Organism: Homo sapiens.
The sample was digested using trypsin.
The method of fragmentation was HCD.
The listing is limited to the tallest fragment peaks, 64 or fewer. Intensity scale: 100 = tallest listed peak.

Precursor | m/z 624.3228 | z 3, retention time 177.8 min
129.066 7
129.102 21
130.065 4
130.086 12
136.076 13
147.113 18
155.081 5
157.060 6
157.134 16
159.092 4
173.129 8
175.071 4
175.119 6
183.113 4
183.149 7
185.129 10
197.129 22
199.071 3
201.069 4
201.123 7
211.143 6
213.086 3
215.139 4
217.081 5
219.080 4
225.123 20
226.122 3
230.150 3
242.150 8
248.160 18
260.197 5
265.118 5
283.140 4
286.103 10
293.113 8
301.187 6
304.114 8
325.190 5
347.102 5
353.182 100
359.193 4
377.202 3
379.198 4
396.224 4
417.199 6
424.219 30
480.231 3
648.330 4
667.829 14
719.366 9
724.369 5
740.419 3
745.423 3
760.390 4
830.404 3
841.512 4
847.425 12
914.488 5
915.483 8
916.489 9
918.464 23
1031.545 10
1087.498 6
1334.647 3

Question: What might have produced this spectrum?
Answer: [Gln->pyro-Glu]-QLQALSSELAQARDETK [near certain]

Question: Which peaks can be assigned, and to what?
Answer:
ion	m/z
y1-H2O	129.102
y1-NH3	130.086
y1	147.113
internal SS-H2O	157.060
internal AL-CO	157.134
internal LS-CO	173.129
internal SS	175.071
internal LS-H2O	183.113
internal AL	185.129
a2	197.129
internal SE-H2O	199.071
internal LS	201.123
internal SE	217.081
b2	225.123
y2-H2O	230.150
internal LQ	242.150
y2	248.160
internal SSE-H2O	286.103
internal SSE	304.114
a3	325.190
b3	353.182
y3-H2O	359.193
y3	377.202
a4	396.224
internal LSSE	417.199
b4	424.219
y5	648.330
y12(2+)	667.829
y6	719.366
y13(2+)	724.369
y7-NH3	830.404
y7	847.425
y8	918.464
y9	1031.545
y12	1334.647

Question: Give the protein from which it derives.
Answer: Radixin (RDX, P35241), residues 527 to 543.

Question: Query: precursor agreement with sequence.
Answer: The theoretical m/z is 624.3217, which gives an error of +1.8 ppm.

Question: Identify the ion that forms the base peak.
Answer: m/z 353.182 represents b3, namely the first 3 residues (QLQ), charge 1+.